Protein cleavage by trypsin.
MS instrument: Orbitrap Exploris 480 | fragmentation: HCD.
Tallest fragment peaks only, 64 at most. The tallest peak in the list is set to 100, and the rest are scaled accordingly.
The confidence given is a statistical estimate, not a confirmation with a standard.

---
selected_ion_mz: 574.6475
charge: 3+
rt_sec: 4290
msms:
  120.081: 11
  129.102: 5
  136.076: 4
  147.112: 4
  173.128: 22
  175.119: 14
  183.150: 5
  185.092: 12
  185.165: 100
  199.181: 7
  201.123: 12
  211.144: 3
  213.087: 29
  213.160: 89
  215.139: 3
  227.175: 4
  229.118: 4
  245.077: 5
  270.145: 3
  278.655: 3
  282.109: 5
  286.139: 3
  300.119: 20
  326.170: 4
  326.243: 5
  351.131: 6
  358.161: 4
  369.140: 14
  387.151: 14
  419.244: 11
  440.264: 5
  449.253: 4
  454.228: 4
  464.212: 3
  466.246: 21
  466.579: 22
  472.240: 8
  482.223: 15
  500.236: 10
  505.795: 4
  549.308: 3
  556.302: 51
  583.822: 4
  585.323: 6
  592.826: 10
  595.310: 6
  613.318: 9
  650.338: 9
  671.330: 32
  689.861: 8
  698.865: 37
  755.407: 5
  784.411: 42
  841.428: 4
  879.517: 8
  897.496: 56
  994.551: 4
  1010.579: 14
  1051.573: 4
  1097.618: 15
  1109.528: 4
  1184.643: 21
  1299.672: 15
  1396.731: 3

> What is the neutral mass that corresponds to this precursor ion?
1720.921 Da [(m/z − 1.00728) × 3].

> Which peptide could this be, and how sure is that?
TVIDEIGDPLIHMIR
Estimated probability: 0.99
Competing matches: none found

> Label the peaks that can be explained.
173.128 is a2 | 175.119 is y1 | 201.123 is b2 | 270.145 is y4-NH3++ | 278.655 is y4++ | 419.244 is y3 | 440.264 is y7++ | 556.302 is y4 | 879.517 is y7 | 994.551 is y8 | 1051.573 is y9

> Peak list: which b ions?
b2.